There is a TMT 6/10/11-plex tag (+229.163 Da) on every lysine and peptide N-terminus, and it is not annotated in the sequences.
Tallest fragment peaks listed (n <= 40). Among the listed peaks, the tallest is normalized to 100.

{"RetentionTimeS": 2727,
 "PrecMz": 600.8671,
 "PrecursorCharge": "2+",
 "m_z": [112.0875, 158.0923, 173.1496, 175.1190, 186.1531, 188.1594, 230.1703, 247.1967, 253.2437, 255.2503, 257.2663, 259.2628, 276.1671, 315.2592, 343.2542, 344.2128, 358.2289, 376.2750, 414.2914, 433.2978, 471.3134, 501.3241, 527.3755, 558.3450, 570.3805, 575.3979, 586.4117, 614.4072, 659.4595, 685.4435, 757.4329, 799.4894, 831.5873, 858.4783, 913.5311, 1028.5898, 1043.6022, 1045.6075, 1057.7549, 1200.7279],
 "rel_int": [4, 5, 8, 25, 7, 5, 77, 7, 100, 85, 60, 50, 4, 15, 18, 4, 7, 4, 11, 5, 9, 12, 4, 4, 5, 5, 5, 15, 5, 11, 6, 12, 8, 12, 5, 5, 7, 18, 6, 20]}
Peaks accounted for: y1 at 175.1190, y7 at 757.4329, y8 at 858.4783, b1 at 343.2542, b3 at 501.3241, b4 at 614.4072, b5 at 685.4435, b6 at 799.4894, b7 at 913.5311, y1-NH3 at 158.0923, a1 at 315.2592, a4 at 586.4117, p at 1200.7279, Imm-R-NH3 at 112.0875, tag ion at 230.1703
Shortlist: {"ITGLANNIR": "confident, 99%"}
Monoisotopic mass: 1199.7189 Da
Matched intensity: 36%
Source protein: Delta-1-pyrroline-5-carboxylate synthase (KIW84_053650, A0A9D4WVI4)
Protein's organism: Pisum sativum
Neutral mass: 1199.720 Da
Order not fixed by the main ion series: none

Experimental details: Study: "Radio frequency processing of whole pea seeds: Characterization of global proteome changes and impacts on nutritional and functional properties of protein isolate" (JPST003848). Species sampled: Lathyrus oleraceus subsp. oleraceus. The sample: material: seed protein isolate. Protease used: trypsin. Acquired on Q Exactive.